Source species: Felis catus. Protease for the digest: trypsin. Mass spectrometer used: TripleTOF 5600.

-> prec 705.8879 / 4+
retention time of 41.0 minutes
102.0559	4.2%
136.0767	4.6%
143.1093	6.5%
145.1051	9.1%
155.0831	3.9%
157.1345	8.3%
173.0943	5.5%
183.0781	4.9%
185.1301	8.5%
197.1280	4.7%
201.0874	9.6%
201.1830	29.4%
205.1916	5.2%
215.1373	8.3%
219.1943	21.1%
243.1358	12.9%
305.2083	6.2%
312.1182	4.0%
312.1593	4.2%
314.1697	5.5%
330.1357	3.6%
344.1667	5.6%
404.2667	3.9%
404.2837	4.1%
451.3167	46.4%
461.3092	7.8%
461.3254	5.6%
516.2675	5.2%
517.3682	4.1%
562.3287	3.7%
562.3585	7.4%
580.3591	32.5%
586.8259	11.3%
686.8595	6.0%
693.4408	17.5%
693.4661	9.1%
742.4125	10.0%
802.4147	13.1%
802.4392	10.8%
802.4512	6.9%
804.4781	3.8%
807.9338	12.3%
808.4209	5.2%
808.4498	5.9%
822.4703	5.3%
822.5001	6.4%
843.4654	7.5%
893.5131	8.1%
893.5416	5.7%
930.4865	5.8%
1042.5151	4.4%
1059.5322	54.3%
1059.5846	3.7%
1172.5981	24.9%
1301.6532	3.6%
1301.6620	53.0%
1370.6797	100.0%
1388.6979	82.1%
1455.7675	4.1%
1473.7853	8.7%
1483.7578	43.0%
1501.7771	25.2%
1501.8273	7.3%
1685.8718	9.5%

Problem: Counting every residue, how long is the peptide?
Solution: A total of 19 residues.

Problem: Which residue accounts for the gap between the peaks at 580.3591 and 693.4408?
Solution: Observed 113.0817, residue mass 113.0841, matched to leucine or isoleucine (L/I).

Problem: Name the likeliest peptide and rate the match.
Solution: (itraq8)-RPEDQELESLLAIEAELEK(itraq8) (prob. 99%)

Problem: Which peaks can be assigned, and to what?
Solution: 102.06 is immonium E | 201.09 is internal-EA | 314.17 is internal-AIE | 451.32 is y1 | 461.31 is b1 | 562.36 is y2-H2O | 580.36 is y2 | 586.83 is b7²⁺ | 693.44 is y3 | 802.44 is b4 | 804.48 is y4-H2O | 807.93 is b11²⁺ | 822.50 is y4 | 843.47 is b12²⁺ | 893.51 is y5 | 930.49 is b5 | 1042.52 is b6-NH3 | 1059.53 is b6 | 1172.60 is b7 | 1301.66 is b8 | 1370.68 is b9-H2O | 1388.70 is b9 | 1473.79 is a10 | 1483.76 is b10-H2O | 1501.78 is b10 | 1685.87 is b12

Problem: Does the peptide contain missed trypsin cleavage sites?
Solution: There are none.

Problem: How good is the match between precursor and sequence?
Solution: Calculation gives m/z 705.8917, hence an error of -5.4 ppm.

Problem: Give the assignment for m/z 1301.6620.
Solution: The m/z 1301.6620 peak is b8, meaning the first 8 residues (RPEDQELE), charge 1+.

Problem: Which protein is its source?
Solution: Chromogranin-A (CHGA, A0ABI7XNH4), residues 488 to 506.